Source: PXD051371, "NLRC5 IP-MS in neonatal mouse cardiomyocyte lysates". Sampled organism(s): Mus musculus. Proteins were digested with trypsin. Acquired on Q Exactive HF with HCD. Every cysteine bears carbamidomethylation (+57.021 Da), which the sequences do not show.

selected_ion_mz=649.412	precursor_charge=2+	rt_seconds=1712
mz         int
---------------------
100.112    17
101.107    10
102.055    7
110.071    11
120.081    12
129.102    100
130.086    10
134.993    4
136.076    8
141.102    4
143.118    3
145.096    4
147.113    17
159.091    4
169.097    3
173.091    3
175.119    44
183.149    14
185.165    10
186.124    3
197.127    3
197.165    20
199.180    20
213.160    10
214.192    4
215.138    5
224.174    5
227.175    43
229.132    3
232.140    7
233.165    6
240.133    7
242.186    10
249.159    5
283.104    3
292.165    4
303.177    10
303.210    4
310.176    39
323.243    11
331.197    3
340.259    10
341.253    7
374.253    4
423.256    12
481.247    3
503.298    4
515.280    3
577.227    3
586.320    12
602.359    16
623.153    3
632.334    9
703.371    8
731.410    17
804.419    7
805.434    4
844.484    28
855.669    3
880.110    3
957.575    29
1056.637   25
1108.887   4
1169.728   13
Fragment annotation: 175.119: y1, 303.210: y2, 602.359: y5, 731.410: y6, 844.484: y7, 957.575: y8, 1056.637: y9, 1169.728: y10, 242.186: b2, 341.253: b3, 224.174: b2-H2O, 323.243: b3-H2O, 101.107: a1, 214.192: a2, 102.055: imm(E)
Ranking:
* KLVILEGELKR [99%]
Modified residues: none
Monoisotopic mass: 1296.8129 Da
Bonds covered: 8 of 10
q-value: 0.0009
Organism: Mus musculus
Precursor neutral mass: 1296.809 Da
Order taken from the database: G7-L9